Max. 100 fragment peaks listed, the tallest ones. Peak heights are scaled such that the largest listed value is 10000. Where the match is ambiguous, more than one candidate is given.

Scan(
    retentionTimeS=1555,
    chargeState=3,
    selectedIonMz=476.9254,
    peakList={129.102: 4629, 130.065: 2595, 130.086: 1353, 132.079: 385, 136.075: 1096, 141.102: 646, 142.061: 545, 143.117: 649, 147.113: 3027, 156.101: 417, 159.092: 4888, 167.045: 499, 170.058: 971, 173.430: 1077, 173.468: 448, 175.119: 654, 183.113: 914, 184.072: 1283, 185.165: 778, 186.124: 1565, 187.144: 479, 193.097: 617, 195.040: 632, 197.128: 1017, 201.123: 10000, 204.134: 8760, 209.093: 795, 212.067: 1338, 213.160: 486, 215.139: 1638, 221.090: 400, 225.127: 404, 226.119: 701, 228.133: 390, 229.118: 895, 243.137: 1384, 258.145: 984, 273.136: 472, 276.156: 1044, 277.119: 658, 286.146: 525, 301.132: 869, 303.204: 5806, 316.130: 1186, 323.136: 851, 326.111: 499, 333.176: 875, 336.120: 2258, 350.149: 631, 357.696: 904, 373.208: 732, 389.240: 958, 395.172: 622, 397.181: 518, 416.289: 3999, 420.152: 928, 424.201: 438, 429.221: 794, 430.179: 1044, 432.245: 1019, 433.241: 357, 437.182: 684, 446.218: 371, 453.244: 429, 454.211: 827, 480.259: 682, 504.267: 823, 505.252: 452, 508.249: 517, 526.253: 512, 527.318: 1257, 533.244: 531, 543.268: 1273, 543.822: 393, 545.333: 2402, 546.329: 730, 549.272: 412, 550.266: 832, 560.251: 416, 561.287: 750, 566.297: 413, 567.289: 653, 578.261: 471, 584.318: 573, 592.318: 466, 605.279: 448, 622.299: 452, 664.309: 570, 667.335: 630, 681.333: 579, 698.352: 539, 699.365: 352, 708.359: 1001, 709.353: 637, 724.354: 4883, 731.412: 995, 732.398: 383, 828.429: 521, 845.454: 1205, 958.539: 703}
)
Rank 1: NNNKINWEIVGK
Assignment confidence: 99%
Chemical formula: C63H101N19O19
Cleavages seen: 9 of 11
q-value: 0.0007
Protein: YARHG domain-containing protein (HMPREF0397_1238, D5RDF3)
Residues: 220-231
Observed mass: 1427.754 Da
Annotated peaks: 129.102 = y1-H2O, 130.086 = y1-NH3, 147.113 = y1, 159.092 = Imm-W, 186.124 = y2-H2O, 204.134 = y2, 212.067 = b2-NH3, 303.204 = y3, 326.111 = b3-NH3, 357.696 = y6-NH3^2+, 416.289 = y4, 454.211 = b4-NH3, 527.318 = y5-H2O, 543.822 = y9^2+, 545.333 = y5, 567.289 = b5-NH3, 584.318 = b5, 681.333 = b6-NH3, 731.412 = y6, 828.429 = y7-NH3, 845.454 = y7, 958.539 = y8
Likely also present: DLGYDLEK/2 at m/z 476.73, with 229.118 = b2, 276.156 = y2, 389.240 = y3, 504.267 = y4, 667.335 = y5, 724.354 = y6

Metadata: Source organism: Fusobacterium nucleatum subsp. nucleatum ATCC 23726. Recorded for this sample: strain: ATCC 23726. Proteins were proteolysed with trypsin. MS/MS on Orbitrap Fusion, fragmentation by HCD.